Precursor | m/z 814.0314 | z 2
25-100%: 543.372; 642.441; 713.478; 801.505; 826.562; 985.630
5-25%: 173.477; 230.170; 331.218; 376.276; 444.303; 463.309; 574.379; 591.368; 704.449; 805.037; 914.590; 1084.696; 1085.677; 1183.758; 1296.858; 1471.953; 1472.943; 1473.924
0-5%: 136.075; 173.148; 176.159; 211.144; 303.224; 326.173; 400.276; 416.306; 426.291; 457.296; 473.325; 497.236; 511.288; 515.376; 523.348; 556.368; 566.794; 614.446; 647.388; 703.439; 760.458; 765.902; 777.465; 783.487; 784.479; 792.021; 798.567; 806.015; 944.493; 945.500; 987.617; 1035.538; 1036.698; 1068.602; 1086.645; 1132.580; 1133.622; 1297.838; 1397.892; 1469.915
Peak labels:
211.144	internal LP
230.170	whole tag
303.224	a1
331.218	b1
376.276	y1
416.306	a2
426.291	b2-H2O
444.303	b2
463.309	y2
515.376	a3
543.372	b3
591.368	y3
614.446	a4
642.441	b4
704.449	y4
713.478	b5
783.487	y5-H2O
784.479	y5-NH3
798.567	a6
801.505	y5
826.562	b6
914.590	y6
985.630	y7
1036.698	b8
1084.696	y8
1183.758	y9
1296.858	y10
Peptide call: [TMT6plex]-TIVVALPIQSK[TMT6plex]
Confidence in the match: 0.99
Lower-ranked matches: -
Mods: a TMT 6/10/11-plex tag on the N-terminus and a TMT 6/10/11-plex tag on K11; Error: -0.2 ppm; Residues the ladder does not order: none

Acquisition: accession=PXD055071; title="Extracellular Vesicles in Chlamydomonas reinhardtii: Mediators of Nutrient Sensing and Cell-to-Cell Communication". Material from Chlamydomonas reinhardtii was analysed. Sample conditions: material: extracellular vesicles from culture medium. enzyme=trypsin. Spectra from Orbitrap Fusion, fragmentation method HCD.